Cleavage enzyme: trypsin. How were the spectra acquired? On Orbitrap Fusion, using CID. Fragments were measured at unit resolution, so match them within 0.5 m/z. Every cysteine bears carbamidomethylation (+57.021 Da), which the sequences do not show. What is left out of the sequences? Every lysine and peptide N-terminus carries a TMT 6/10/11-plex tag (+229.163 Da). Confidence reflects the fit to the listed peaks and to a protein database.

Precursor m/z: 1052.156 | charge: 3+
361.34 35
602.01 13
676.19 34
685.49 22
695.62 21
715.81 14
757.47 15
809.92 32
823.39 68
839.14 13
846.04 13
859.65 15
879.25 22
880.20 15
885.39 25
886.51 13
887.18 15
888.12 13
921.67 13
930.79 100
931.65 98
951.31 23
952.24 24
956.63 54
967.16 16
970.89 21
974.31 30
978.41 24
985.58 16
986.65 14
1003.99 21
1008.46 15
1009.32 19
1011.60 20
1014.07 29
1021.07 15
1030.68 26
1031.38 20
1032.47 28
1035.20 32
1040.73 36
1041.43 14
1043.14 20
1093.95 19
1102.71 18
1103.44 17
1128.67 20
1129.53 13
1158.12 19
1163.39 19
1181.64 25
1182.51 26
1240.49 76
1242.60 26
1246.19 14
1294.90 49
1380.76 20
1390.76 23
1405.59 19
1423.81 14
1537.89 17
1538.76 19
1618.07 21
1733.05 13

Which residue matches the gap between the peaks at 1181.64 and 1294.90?
Subtraction gives 113.26, which matches the residue mass of leucine or isoleucine (L/I) (113.08).

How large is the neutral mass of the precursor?
In daltons, 3153.446, from (m/z − 1.00728) × 3.

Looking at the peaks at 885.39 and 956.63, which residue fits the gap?
The separation is 71.24, consistent with alanine (A) at residue mass 71.04.

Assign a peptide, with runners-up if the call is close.
MPVQAEAGDNFDLNELETQFDEQER (confident)

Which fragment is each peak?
[(361.34, "b1"), (676.19, "y5"), (685.49, "b4"), (823.39, "y6"), (885.39, "b6"), (886.51, "b6 M+1"), (930.79, "b15^2+"), (951.31, "y7"), (956.63, "b7"), (985.58, "a8"), (1014.07, "y16^2+"), (1043.14, "b17-H2O^2+"), (1102.71, "b18^2+"), (1128.67, "b9"), (1129.53, "b9 M+1"), (1181.64, "y9"), (1240.49, "b20^2+"), (1242.60, "b10"), (1294.90, "y10"), (1405.59, "y11-H2O"), (1423.81, "y11"), (1537.89, "y12"), (1538.76, "y12 M+1")]